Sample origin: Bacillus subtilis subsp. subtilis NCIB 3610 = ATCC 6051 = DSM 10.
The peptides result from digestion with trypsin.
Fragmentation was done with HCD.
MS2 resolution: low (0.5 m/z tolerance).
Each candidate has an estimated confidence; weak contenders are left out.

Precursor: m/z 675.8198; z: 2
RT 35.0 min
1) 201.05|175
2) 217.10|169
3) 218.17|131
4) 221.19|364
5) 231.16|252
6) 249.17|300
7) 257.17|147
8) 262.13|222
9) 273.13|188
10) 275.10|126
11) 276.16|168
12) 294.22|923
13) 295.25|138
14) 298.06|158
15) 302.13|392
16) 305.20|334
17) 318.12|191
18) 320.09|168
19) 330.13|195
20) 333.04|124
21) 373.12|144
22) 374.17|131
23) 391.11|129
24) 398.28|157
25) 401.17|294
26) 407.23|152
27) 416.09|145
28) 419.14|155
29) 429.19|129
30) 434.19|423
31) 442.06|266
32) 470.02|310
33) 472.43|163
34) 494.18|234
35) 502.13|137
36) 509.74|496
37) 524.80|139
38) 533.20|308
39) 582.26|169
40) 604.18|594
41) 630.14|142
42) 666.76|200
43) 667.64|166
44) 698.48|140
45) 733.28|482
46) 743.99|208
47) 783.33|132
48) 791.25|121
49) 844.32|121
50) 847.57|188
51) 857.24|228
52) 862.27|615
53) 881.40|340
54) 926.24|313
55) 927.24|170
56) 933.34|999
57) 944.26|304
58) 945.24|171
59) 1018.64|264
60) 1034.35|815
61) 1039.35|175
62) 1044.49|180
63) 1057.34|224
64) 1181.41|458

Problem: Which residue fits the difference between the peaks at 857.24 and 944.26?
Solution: Observed difference: 87.02. Matching residue: serine (S). Residue mass: 87.03.

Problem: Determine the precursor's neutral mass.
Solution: 1349.625 Da, which is the difference m/z − 1.00728 multiplied by 2.

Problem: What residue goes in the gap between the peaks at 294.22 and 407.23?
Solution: The gap comes to 113.01. The residue that fits is leucine or isoleucine (L/I), residue mass 113.08.

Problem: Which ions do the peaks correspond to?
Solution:
- 294.22: y2
- 407.23: y3
- 494.18: y4
- 881.40: y7
- 509.74: y8++
- 604.18: y10++
- 333.04: b4
- 470.02: b5
- 630.14: b6
- 857.24: b8
- 429.19: b8++
- 944.26: b9
- 1057.34: b10
- 276.16: y2-H2O
- 926.24: b9-H2O
- 1039.35: b10-H2O
- 442.06: a5
- 666.76: p-H2O++
- 945.24: b9 13C

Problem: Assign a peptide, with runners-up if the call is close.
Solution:
- GSGMHC[Carbamidomethyl]NLSLFK 99%

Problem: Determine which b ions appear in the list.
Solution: b4, b5, b6, b8, b9 and b10.

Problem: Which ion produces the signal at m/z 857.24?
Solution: m/z 857.24 is assigned as b8, that is, the first 8 residues (GSGMHCNL), charge 1+.